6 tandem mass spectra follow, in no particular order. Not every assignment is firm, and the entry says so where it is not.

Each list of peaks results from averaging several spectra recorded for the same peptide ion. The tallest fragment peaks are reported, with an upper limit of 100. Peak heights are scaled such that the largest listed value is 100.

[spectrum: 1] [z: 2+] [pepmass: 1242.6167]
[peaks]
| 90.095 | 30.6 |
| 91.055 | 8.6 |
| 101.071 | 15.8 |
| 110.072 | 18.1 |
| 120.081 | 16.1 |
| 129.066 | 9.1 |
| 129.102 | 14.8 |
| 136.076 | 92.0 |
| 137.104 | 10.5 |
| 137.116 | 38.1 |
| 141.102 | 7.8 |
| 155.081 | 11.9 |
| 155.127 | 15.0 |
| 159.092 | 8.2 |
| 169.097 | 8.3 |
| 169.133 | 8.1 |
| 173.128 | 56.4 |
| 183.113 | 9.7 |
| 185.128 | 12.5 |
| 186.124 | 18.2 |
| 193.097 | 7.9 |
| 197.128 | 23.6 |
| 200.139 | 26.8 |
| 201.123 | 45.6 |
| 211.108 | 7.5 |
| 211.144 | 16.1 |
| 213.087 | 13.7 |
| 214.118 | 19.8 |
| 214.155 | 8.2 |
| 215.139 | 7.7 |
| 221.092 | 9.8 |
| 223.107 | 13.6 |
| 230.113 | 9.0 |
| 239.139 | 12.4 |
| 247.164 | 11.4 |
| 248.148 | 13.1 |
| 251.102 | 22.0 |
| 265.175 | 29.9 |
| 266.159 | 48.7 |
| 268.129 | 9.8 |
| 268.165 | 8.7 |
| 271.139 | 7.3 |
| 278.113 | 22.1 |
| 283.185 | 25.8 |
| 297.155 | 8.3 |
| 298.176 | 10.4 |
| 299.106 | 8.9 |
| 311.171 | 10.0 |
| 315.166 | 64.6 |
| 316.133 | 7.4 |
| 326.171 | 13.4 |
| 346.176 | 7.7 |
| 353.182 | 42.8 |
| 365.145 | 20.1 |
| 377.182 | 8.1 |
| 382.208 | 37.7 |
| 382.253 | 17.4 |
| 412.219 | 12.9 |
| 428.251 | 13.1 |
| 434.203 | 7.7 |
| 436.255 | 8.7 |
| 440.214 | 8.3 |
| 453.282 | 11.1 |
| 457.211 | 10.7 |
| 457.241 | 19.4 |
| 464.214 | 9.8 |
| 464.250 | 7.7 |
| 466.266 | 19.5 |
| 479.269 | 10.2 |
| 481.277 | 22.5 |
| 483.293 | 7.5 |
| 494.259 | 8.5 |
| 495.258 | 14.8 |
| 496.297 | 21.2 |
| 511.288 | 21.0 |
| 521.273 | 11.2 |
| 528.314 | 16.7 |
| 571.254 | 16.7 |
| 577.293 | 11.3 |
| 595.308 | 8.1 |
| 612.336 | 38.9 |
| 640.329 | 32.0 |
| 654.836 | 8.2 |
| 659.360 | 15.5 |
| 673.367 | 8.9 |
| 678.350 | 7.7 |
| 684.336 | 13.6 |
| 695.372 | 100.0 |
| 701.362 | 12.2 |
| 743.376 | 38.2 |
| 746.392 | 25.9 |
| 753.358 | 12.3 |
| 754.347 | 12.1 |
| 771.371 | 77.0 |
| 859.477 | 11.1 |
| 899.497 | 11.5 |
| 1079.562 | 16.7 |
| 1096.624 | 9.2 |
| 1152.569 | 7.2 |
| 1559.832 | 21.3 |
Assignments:
* 201.123 = b(2) +SI
* 315.166 = b(3) +N
* 428.251 = b(4) +L
* 129.102 = y(1)-H2O
* 1152.569 = y(10)-H2O
* 577.293 = y(10)-NH3++
* 183.113 = b(2)-H2O
* 297.155 = b(3)-H2O
* 173.128 = a(2)
* 101.071 = immonium Q
* 136.076 = immonium Y
Proposed sequence: SINLM(+57.02)EM(+57.02)PGLNVGYLSYNVQK - weak / SINLME(+57.02)M(+57.02)PGLNVGYLSYNVQK - very weak
Same sequence; the site is what is uncertain.

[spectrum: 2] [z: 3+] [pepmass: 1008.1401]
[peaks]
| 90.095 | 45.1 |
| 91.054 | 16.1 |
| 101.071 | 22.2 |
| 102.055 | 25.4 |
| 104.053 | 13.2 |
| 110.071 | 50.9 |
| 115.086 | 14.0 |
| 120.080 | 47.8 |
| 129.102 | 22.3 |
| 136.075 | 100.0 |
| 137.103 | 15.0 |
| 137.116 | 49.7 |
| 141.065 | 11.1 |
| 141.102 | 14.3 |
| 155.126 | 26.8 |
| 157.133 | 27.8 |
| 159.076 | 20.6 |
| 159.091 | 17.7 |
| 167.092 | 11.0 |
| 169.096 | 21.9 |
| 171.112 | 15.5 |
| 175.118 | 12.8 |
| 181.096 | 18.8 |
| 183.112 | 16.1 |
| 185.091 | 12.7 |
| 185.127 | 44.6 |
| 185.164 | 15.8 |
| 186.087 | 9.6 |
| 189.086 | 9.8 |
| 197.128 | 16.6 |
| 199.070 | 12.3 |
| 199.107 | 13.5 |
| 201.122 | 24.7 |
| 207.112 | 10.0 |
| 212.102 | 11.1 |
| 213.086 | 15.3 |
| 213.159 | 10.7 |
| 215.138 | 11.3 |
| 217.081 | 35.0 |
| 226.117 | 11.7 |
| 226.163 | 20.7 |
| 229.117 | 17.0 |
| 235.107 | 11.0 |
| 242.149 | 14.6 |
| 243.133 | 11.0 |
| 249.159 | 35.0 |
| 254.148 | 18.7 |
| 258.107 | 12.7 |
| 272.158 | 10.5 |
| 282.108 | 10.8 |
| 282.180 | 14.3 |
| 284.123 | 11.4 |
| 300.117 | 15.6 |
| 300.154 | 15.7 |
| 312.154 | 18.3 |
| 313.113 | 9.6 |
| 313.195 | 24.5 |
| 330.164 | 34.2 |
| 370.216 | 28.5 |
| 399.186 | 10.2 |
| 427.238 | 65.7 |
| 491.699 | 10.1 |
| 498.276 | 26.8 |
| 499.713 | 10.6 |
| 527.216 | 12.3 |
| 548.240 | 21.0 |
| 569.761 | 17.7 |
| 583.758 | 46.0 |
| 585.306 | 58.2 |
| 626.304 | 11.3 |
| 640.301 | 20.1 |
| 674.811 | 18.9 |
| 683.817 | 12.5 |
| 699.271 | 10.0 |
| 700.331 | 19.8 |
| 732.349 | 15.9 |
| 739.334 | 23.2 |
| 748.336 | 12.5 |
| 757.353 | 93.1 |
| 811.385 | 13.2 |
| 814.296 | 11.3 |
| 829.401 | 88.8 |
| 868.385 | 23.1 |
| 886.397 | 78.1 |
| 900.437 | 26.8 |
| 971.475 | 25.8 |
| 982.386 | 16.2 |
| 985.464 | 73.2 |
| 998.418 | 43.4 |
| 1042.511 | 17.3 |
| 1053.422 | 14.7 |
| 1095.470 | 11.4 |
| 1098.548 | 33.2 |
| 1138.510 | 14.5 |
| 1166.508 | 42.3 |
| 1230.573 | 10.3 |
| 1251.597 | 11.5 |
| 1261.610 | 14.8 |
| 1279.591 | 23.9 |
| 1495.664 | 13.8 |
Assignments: no ion series assigned
Proposed sequence: unidentified

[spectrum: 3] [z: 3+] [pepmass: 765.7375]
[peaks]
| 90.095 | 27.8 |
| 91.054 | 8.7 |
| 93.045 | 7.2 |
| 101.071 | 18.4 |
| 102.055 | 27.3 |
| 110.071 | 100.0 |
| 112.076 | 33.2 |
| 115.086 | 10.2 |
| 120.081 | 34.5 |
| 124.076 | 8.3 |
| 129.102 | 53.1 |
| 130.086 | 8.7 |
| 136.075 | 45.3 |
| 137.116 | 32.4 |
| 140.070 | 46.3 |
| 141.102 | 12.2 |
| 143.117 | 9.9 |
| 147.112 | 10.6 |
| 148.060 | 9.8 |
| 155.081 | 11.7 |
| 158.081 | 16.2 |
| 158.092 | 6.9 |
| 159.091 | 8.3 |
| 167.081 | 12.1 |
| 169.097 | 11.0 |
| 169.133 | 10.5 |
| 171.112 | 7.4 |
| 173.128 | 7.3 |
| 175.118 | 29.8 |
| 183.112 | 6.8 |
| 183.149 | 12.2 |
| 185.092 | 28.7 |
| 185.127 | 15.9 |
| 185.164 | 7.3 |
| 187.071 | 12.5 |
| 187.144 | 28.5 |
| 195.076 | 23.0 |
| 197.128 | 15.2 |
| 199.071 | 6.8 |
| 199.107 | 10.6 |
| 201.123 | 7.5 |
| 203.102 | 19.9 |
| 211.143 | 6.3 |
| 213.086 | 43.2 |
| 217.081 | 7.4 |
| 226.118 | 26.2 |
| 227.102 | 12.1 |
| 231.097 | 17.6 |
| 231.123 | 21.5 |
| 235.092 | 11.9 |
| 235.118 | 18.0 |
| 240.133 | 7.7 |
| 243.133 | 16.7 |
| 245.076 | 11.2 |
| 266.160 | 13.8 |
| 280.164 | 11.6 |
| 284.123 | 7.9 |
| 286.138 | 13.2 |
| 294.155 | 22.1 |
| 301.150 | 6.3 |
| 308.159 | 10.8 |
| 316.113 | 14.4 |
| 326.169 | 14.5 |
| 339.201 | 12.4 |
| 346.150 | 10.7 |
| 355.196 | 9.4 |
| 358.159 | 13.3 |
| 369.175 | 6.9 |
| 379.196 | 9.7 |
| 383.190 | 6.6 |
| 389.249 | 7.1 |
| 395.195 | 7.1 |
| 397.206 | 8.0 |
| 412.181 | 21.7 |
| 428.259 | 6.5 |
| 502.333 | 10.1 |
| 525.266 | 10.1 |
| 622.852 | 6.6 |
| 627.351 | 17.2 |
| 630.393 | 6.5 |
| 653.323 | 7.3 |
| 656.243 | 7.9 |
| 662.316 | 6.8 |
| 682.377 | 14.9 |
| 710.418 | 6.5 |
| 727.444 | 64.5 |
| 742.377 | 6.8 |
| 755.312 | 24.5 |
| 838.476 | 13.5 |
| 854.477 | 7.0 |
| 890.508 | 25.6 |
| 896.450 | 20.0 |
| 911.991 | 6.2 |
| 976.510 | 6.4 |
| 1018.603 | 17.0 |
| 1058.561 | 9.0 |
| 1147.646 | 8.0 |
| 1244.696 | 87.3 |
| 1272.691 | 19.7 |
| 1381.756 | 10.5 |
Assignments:
* 175.118 = y(1) +R
* 389.249 = y(3) +TI
* 502.333 = y(4) +L
* 630.393 = y(5) +Q
* 727.444 = y(6) +P
* 890.508 = y(7) +Y
* 1018.603 = y(8) +K
* 1147.646 = y(9) +E
* 1244.696 = y(10) +P
* 622.852 = y(10)++
* 1381.756 = y(11) +H
* 854.477 = y(14)++ +AVK(+27.99)
* 911.991 = y(15)++ +D
* 976.510 = y(16)++ +E
* 231.097 = b(2) +ET
* 158.092 = y(1)-NH3
* 710.418 = y(6)-NH3
* 682.377 = y(11)-H2O++
* 213.086 = b(2)-H2O
* 326.169 = b(3)-H2O
* 102.055 = a(1)
* 203.102 = a(2)
* 286.138 = internal-DAV
* 316.113 = internal-EDA
* 339.201 = internal-PQL
* 355.196 = internal-PEK
* 358.159 = internal-LED
* 101.071 = immonium Q
* 110.071 = immonium H
* 136.075 = immonium Y
Proposed sequence: ETLEDAVK(+27.99)HPEKYPQLTIR - very strong
Chemical formula: C102H163N27O33; Monoisotopic mass: 2294.1907 Da; Explained intensity: 40%; Protein's organism: Escherichia coli; Residues the ladder does not order: E1-T2, A6-K8, T17-I18

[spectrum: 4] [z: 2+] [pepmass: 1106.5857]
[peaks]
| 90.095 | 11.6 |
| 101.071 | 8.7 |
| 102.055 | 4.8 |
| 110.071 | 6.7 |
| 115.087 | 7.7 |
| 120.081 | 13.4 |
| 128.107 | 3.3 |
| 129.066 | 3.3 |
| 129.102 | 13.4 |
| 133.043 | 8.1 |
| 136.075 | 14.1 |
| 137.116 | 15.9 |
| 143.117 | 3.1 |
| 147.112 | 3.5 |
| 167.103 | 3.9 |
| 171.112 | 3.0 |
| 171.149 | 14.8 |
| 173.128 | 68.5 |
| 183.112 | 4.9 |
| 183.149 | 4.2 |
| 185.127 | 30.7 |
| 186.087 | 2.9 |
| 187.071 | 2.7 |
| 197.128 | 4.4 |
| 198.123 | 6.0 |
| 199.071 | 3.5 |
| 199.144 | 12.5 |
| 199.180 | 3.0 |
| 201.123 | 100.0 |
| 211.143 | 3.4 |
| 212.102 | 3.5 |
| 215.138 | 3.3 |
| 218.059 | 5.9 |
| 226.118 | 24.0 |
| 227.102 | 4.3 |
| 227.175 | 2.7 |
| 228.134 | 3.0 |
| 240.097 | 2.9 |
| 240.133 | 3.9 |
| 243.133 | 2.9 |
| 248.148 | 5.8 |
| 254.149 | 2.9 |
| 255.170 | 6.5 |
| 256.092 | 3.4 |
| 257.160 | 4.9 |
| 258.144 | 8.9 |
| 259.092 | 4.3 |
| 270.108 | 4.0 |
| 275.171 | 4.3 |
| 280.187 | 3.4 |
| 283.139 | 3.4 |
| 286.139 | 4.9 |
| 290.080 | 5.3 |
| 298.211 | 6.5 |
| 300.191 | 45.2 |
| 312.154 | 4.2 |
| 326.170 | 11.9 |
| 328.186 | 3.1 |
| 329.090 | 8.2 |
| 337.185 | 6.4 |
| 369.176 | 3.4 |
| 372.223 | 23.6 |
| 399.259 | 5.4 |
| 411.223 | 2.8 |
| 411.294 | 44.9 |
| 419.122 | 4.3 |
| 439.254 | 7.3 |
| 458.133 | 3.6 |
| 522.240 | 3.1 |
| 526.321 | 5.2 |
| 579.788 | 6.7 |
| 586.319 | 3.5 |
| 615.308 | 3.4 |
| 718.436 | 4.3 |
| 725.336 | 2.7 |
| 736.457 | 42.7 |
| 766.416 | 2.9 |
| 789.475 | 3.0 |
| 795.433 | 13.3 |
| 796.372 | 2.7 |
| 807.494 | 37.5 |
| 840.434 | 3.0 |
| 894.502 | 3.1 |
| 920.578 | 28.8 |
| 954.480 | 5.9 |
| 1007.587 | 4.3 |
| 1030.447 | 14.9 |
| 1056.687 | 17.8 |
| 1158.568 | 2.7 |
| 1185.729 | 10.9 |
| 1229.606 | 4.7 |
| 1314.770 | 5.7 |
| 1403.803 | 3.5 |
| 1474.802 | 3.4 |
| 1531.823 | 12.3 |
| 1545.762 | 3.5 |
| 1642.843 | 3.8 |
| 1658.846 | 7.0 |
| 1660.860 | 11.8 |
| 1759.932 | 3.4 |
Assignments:
* 258.144 = b(2) +T(+57.02)V
* 328.186 = y(2)-NH3
* 894.502 = y(7)-NH3
* 1007.587 = y(8)-NH3
* 240.133 = b(2)-H2O
* 102.055 = immonium E
* 133.043 = immonium C(cam)
Proposed sequence: T(+57.02)VVVEGC(+57.02)EEKLAPLD(+57.02)LIR(+57.02) - very weak / T(+57.02)VVVEGC(+57.02)EEK(+57.02)LAPLDLIR(+57.02) - very weak
Same sequence; the site is what is uncertain.

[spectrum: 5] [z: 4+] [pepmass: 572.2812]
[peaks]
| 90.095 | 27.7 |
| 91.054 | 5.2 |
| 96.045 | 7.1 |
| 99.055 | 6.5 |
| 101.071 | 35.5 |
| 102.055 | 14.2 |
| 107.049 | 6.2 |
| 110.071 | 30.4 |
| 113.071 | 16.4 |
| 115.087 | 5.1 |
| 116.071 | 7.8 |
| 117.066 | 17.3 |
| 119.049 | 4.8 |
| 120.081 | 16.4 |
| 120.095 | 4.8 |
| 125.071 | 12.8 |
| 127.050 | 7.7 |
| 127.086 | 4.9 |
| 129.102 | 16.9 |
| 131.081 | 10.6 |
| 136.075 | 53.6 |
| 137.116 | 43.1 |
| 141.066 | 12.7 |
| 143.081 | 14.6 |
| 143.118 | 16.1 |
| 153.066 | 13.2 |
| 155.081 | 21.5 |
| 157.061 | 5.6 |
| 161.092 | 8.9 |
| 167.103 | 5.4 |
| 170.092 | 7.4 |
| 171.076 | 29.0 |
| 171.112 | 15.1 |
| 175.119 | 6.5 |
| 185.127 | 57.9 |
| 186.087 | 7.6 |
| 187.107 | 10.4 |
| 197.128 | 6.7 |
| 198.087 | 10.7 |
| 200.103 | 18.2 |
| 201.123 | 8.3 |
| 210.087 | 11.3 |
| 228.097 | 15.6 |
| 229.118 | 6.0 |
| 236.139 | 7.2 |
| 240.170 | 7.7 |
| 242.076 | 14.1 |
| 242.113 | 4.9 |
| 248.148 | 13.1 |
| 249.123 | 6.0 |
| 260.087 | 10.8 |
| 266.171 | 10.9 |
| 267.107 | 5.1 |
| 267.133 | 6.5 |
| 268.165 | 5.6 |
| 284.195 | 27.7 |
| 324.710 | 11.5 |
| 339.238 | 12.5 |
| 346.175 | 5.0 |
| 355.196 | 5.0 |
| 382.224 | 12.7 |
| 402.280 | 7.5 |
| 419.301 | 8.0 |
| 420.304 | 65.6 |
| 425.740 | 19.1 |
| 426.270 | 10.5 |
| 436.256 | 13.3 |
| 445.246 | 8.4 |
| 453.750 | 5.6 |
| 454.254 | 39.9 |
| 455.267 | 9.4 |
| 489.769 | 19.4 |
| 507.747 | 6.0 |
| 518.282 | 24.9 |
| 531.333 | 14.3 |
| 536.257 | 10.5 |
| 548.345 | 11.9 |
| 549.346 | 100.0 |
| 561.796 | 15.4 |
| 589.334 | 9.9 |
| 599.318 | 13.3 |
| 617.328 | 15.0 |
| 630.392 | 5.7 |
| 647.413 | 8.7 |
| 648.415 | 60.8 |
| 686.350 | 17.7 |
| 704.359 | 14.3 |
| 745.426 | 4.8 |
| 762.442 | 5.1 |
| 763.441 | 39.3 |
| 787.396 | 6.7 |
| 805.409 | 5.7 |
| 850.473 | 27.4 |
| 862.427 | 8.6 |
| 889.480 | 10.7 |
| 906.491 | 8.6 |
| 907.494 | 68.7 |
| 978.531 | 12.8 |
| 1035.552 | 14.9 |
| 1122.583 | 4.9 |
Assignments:
* 889.480 = y(7)
* 445.246 = y(7)++
* 171.112 = b(2) +VA
* 454.254 = b(4)-H2O
* 143.118 = a(2)
* 102.055 = immonium E
* 136.075 = immonium Y
Proposed sequence: VAM(+57.02)LSY(+57.02)STGTSGAGSDVEKVR(+57.02) - weak / VAMLSY(+57.02)STGTSGAGSDVEK(+57.02)VR(+57.02) - very weak
Same sequence; the site is what is uncertain.

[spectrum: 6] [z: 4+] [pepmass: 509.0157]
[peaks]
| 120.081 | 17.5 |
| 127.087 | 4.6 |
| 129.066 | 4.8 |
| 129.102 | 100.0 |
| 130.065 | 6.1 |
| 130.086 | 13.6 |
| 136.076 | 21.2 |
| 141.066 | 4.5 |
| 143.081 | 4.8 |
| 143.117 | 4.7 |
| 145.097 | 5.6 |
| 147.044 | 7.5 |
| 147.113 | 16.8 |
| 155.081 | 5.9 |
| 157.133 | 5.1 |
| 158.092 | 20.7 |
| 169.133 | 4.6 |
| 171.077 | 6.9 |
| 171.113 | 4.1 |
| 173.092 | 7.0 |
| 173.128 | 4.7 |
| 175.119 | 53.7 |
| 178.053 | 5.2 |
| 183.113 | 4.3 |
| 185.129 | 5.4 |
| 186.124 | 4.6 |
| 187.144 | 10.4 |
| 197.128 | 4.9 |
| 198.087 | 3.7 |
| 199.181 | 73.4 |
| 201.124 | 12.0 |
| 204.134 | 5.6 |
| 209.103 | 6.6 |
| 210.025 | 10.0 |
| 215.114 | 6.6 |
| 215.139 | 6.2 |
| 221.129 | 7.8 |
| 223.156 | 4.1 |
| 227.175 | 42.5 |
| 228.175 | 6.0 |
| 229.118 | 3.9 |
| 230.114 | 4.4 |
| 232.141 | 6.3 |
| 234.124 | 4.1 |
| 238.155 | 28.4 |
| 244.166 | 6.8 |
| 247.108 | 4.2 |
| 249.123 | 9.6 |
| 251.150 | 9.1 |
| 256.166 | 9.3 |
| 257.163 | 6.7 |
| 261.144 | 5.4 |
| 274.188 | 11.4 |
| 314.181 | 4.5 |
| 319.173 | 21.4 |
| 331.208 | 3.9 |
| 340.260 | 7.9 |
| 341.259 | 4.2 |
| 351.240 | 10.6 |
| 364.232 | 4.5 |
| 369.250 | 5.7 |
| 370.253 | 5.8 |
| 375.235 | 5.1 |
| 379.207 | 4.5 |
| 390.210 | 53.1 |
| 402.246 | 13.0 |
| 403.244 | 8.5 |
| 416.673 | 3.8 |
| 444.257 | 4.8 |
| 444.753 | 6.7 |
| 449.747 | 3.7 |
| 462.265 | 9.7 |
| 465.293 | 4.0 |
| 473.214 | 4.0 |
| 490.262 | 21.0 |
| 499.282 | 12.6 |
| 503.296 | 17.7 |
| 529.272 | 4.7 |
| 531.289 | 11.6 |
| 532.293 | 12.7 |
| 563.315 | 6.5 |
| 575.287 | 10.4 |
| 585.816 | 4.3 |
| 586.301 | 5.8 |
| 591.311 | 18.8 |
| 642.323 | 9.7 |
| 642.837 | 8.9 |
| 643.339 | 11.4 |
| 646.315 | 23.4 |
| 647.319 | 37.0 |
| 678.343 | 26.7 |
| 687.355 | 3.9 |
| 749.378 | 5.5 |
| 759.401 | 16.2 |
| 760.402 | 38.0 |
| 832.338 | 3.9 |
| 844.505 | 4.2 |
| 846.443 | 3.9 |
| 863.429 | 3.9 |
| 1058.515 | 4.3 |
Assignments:
* 175.119 = y(1) +R
* 274.188 = y(2) +V
* 375.235 = y(3) +T
* 490.262 = y(4) +S(+27.99)
* 591.311 = y(5) +T
* 678.343 = y(6) +S
* 749.378 = y(7) +A
* 863.429 = y(8) +N
* 227.175 = b(2) +IL
* 340.260 = b(3) +I
* 585.816 = b(10)++
* 642.837 = b(11)++ +N
* 158.092 = y(1)-NH3
* 257.163 = y(2)-NH3
* 199.181 = a(2)
* 364.232 = internal-ILH
* 228.175 = b(2) isotope
* 643.339 = b(11)++ isotope
Proposed sequence: ILILHADHEQNASTS(+27.99)TVR - weak / ILILHADHEQNAST(+27.99)STVR - very weak / ILILHADHEQNAS(+27.99)TSTVR - very weak / ILILHADHEQNASTST(+27.99)VR - very weak
Same sequence; the site is what is uncertain.
Protein's organism: Escherichia coli

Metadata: The sample derives from Escherichia coli. Fragmentation mode: HCD.